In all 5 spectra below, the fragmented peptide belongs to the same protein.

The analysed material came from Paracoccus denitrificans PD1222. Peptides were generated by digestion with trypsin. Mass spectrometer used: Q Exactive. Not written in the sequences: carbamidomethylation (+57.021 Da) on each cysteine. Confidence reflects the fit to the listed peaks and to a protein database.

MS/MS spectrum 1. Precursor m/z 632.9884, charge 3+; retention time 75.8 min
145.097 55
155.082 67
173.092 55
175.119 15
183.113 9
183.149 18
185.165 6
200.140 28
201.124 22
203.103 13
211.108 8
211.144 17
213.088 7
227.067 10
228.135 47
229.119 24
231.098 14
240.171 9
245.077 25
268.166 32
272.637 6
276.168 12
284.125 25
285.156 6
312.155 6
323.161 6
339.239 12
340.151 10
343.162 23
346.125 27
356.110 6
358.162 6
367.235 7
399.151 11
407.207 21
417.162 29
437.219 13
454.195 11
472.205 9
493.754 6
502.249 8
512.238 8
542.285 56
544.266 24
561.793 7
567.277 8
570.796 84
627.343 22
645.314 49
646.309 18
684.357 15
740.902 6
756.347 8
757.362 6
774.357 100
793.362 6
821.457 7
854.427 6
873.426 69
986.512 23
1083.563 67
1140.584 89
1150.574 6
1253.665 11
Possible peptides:
1. ATEDLNLGPLVETHMTR (99%)
Fragment matches: a(2)+ = 145.097, b(2)-H2O+ = 155.082, b(2)+ = 173.092, y(1)+ = 175.119, int(PL-CO) = 183.149, int(LN-CO) = 200.140, int(DL-CO) = 201.124, int(TE-CO) = 203.103, int(PL) = 211.144, int(TE-H2O) = 213.088, int(ED-H2O) = 227.067, int(LN) = 228.135, int(DL) = 229.119, int(TE) = 231.098, int(ED) = 245.077, int(LGP) = 268.166, y(4)++ = 272.637, y(2)+ = 276.168, b(3)-H2O+ = 284.125, int(NLG) = 285.156, y(5)++ = 323.161, int(EDL-H2O) = 340.151, int(DLN) = 343.162, int(TED) = 346.125, int(EDL) = 358.162, int(GPLV) = 367.235, b(4)-H2O+ = 399.151, y(3)+ = 407.207, b(4)+ = 417.162, y(7)++ = 437.219, int(EDLN) = 472.205, y(8)++ = 493.754, b(5)-H2O+ = 512.238, y(9)++ = 542.285, y(4)+ = 544.266, y(10)-H2O++ = 561.793, y(10)++ = 570.796, y(11)++ = 627.343, y(5)+ = 645.314, y(12)++ = 684.357, y(13)++ = 740.902, y(6)-H2O+ = 756.347, y(6)+ = 774.357, y(15)-NH3++ = 854.427, y(7)+ = 873.426, y(8)+ = 986.512, y(9)+ = 1083.563, y(10)+ = 1140.584, y(11)+ = 1253.665

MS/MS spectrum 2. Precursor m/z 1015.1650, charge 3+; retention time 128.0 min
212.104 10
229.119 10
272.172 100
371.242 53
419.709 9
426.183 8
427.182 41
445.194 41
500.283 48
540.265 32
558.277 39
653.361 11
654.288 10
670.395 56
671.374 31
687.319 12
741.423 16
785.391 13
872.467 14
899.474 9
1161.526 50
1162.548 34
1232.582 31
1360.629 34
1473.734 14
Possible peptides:
1. IDDTIIEVDPNMTLIQACEMAGIEVPR (99%)
Fragment matches: int(PN) = 212.104, b(2)+ = 229.119, y(2)+ = 272.172, y(3)+ = 371.242, b(4)-H2O+ = 427.182, b(4)+ = 445.194, y(4)+ = 500.283, b(5)-H2O+ = 540.265, b(5)+ = 558.277, b(6)-H2O+ = 653.361, y(6)+ = 670.395, y(7)+ = 741.423, y(14)-NH3++ = 785.391, y(8)+ = 872.467, b(8)+ = 899.474, y(10)+ = 1161.526, y(11)+ = 1232.582, y(12)+ = 1360.629, y(13)+ = 1473.734

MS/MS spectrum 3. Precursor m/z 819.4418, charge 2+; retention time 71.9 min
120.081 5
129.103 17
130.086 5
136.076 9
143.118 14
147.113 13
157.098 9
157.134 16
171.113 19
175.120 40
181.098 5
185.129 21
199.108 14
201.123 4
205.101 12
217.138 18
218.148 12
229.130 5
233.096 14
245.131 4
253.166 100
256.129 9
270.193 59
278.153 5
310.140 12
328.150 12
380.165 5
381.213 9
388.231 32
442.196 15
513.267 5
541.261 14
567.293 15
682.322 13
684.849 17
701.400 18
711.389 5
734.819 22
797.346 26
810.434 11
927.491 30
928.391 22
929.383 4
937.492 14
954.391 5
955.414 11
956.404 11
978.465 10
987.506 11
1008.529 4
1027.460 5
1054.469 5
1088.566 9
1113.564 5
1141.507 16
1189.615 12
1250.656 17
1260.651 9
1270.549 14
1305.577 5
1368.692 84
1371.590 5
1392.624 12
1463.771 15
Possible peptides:
1. LRPASWPEALEAAAR (99%)
Fragment matches: int(AL-CO) = 157.134, y(1)+ = 175.120, int(AL) = 185.129, y(2)-NH3+ = 229.130, b(2)-NH3+ = 253.166, int(PAS) = 256.129, b(2)+ = 270.193, y(4)+ = 388.231, y(13)++ = 684.849, y(7)+ = 701.400, b(6)+ = 711.389, prec-H2O++ = 810.434, y(9)+ = 927.491, b(8)+ = 937.492, b(9)+ = 1008.529, y(10)+ = 1113.564, b(11)+ = 1250.656, y(13)+ = 1368.692, b(14)+ = 1463.771

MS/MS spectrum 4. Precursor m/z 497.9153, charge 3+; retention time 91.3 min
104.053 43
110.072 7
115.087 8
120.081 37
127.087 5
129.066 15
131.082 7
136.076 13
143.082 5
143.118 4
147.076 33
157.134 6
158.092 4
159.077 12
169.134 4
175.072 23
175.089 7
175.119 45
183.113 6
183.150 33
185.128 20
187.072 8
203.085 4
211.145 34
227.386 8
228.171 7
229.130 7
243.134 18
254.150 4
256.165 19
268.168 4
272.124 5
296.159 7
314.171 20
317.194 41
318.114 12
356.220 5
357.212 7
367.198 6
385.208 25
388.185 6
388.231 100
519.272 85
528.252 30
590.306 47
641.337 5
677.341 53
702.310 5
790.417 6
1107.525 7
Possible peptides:
1. SSPLMGELSAMAAAR (99%)
Fragment matches: imm M = 104.053, int(AA-CO) = 115.087, int(SA-CO) = 131.082, int(AA) = 143.082, a(2)+ = 147.076, y(1)-NH3+ = 158.092, int(SA) = 159.077, b(2)+ = 175.072, int(AM-CO) = 175.089, y(1)+ = 175.119, int(PL-CO) = 183.150, int(GE) = 187.072, int(AM) = 203.085, int(PL) = 211.145, y(2)-NH3+ = 229.130, int(EL) = 243.134, b(3)+ = 272.124, y(3)+ = 317.194, int(MGE) = 318.114, a(4)+ = 357.212, b(4)-H2O+ = 367.198, b(4)+ = 385.208, y(4)+ = 388.231, y(5)+ = 519.272, int(PLMGE) = 528.252, y(6)+ = 590.306, int(PLMGEL) = 641.337, y(7)+ = 677.341, b(7)+ = 702.310, y(8)+ = 790.417, y(11)+ = 1107.525

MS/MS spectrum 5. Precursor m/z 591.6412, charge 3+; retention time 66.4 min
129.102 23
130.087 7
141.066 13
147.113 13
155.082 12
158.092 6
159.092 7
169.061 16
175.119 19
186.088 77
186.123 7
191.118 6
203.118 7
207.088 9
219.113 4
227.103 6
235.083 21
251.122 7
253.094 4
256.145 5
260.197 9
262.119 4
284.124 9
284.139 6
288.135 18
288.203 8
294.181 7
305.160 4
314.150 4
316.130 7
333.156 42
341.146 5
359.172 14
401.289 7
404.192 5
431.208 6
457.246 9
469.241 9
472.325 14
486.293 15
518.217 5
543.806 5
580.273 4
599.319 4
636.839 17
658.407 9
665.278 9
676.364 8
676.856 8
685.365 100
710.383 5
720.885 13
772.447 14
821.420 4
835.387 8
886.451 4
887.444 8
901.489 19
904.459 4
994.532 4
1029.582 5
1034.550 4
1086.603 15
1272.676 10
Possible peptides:
1. ANFAPGEGKENWAILR (99%)
Fragment matches: int(PG) = 155.082, a(2)+ = 158.092, imm W = 159.092, b(2)-NH3+ = 169.061, y(1)+ = 175.119, b(2)+ = 186.088, int(GK) = 186.123, int(FA-CO) = 191.118, int(FA) = 219.113, int(NF) = 262.119, int(PGE) = 284.124, y(2)+ = 288.203, a(3)+ = 305.160, b(3)-NH3+ = 316.130, b(3)+ = 333.156, int(PGEG) = 341.146, y(3)+ = 401.289, b(4)+ = 404.192, int(PGEGK) = 469.241, y(4)+ = 472.325, y(9)++ = 543.806, y(10)-H2O++ = 599.319, y(11)++ = 636.839, y(5)+ = 658.407, y(12)-H2O++ = 676.364, y(12)-NH3++ = 676.856, y(12)++ = 685.365, y(13)++ = 720.885, y(6)+ = 772.447, y(7)+ = 901.489, y(8)+ = 1029.582, y(9)+ = 1086.603, y(11)+ = 1272.676

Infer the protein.
NADH-quinone oxidoreductase chain 3 (nqo3, P29915).

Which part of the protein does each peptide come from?
IDDTIIEVDPNMTLIQACEMAGIEVPR (9-35), ATEDLNLGPLVETHMTR (141-157), LRPASWPEALEAAAR (295-309), ANFAPGEGKENWAILR (566-581), SSPLMGELSAMAAAR (650-664).

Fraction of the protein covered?
The peptides cover 90 of the 673 residues, i.e. 13%.